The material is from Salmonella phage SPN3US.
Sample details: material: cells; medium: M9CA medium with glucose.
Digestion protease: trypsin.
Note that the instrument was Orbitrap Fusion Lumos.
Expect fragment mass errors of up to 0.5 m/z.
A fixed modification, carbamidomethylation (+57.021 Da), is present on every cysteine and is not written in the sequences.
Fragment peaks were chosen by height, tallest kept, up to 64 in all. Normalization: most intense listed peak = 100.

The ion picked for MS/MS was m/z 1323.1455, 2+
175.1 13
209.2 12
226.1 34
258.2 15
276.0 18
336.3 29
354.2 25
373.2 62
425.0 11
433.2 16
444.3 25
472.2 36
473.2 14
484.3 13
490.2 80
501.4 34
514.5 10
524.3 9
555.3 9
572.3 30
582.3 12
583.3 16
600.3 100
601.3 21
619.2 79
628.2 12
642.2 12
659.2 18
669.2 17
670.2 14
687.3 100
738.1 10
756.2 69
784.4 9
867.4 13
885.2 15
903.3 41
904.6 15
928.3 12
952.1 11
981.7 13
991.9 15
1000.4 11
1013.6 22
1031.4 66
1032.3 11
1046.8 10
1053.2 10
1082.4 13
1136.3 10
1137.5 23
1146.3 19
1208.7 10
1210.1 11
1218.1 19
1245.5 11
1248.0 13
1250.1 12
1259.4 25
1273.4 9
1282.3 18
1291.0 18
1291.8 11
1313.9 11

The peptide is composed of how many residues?
Its length is 24 residues.

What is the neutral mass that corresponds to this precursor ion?
2644.276 Da, calculated as (m/z − 1.00728) × 2.

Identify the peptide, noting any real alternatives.
1) KPQFVSPGQM[Oxidation]GNIVDKFHEGGNDK 0.99

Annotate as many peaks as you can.
226.1 is b2; 354.2 is b3; 433.2 is y4; 484.3 is b4-NH3; 490.2 is y5; 501.4 is b4; 572.3 is a5; 582.3 is b5-H2O; 583.3 is b5-NH3; 600.3 is b5; 601.3 is b5 isotope; 619.2 is y6; 659.2 is a6; 669.2 is b6-H2O; 687.3 is b6; 756.2 is y7; 784.4 is b7; 903.3 is y8; 1031.4 is y9; 1032.3 is y9 isotope; 1146.3 is y10 or y21^2+; 1245.5 is y11; 1250.1 is b23^2+ or y23-H2O^2+

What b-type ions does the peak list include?
b2, b3, b4, b5, b6 and b7.

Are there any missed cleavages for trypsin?
Total missed: 1 (after K16).